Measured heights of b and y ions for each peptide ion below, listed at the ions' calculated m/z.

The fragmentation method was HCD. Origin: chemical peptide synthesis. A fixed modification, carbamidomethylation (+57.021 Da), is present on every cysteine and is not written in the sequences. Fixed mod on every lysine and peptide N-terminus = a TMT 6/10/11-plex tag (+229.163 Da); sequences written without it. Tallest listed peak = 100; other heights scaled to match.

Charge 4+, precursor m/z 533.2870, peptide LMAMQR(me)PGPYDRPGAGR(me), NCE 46
189.135 : 73 (y1)
236.137 : 18 (y5++)
246.156 : 7 (y2)
314.188 : 48 (y6++)
317.193 : 10 (y3)
334.842 : 2 (y9+++)
343.254 : 57 (b1)
371.701 : 3 (y7++)
374.215 : 48 (y4)
471.267 : 100 (y5)
474.295 : 54 (b2)
487.777 : 7 (b6++)
501.759 : 15 (y9++)
530.270 : 18 (y10++)
536.304 : 5 (b7++)
545.332 : 74 (b3)
564.815 : 32 (b8++)
578.797 : 53 (y11++)
627.369 : 5 (y6)
676.372 : 20 (b4)
752.386 : 10 (b11++)
804.431 : 8 (b5)

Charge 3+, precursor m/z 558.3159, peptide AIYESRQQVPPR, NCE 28
175.119 : 40 (y1)
185.116 : 3 (y3++)
272.172 : 7 (y2)
301.207 : 15 (b1)
369.224 : 46 (y3)
414.291 : 22 (b2)
440.759 : 2 (y7++)
468.293 : 12 (y4)
475.269 : 14 (b6++)
484.275 : 100 (y8++)
539.298 : 11 (b7++)
548.797 : 3 (y9++)
577.355 : 22 (b3)
596.352 : 13 (y5)
603.327 : 48 (b8++)
630.328 : 6 (y10++)
652.862 : 39 (b9++)
686.870 : 12 (y11++)
701.388 : 6 (b10++)
706.397 : 48 (b4)
724.410 : 19 (y6)
749.914 : 9 (b11++)
793.429 : 7 (b5)
1205.648 : 1 (b8)

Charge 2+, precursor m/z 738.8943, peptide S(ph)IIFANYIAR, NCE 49
175.119 : 100 (y1)
246.156 : 18 (y2)
359.240 : 9 (y3)
397.169 : 25 (b1)
510.253 : 2 (b2)
522.303 : 10 (y4)
623.337 : 14 (b3)
636.346 : 5 (y5)
707.383 : 11 (y6)
770.405 : 5 (b4)
854.452 : 14 (y7)
967.536 : 6 (y8)
1080.620 : 5 (y9)

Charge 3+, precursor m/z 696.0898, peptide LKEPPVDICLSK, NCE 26
343.254 : 3 (b1)
350.760 : 3 (b2++)
368.715 : 6 (y4++)
376.276 : 11 (y1)
415.281 : 54 (b3++)
425.257 : 2 (y5++)
463.308 : 38 (y2)
463.807 : 12 (b4++)
482.770 : 1 (y6++)
512.334 : 3 (b5++)
561.868 : 29 (b6++)
576.392 : 23 (y3)
580.831 : 1 (y8++)
619.381 : 100 (b7++)
629.357 : 24 (y9++)
675.924 : 41 (b8++)
700.512 : 1 (b2)
736.422 : 32 (y4)
755.939 : 38 (b9++)
812.481 : 22 (b10++)
829.555 : 13 (b3)
849.507 : 31 (y5)
855.997 : 8 (b11++)
872.508 : 5 (y11++)
964.534 : 22 (y6)
1063.602 : 2 (y7)
1122.729 : 3 (b6)
1160.655 : 3 (y8)
1237.756 : 4 (b7)
1257.707 : 16 (y9)
1350.840 : 3 (b8)

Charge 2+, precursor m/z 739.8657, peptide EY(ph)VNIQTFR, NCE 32
175.119 : 100 (y1)
322.187 : 33 (y2)
359.213 : 48 (b1)
423.235 : 47 (y3)
551.294 : 44 (y4)
602.242 : 31 (b2)
664.378 : 23 (y5)
701.311 : 34 (b3)
778.421 : 23 (y6)
815.354 : 87 (b4)
877.489 : 21 (y7)
928.438 : 77 (b5)
1056.496 : 47 (b6)
1120.519 : 33 (y8)
1157.544 : 8 (b7)
1304.613 : 27 (b8)

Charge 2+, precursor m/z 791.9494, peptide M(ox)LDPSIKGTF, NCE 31
377.206 : 9 (b1)
490.290 : 5 (b2)
605.317 : 36 (b3)
630.375 : 6 (b7++)
658.886 : 3 (b8++)
681.413 : 13 (y4)
709.410 : 5 (b9++)
789.401 : 1 (b5)
794.497 : 5 (y5)
881.529 : 3 (y6)
902.485 : 2 (b6)
978.582 : 100 (y7)
1093.609 : 9 (y8)
1206.693 : 7 (y9)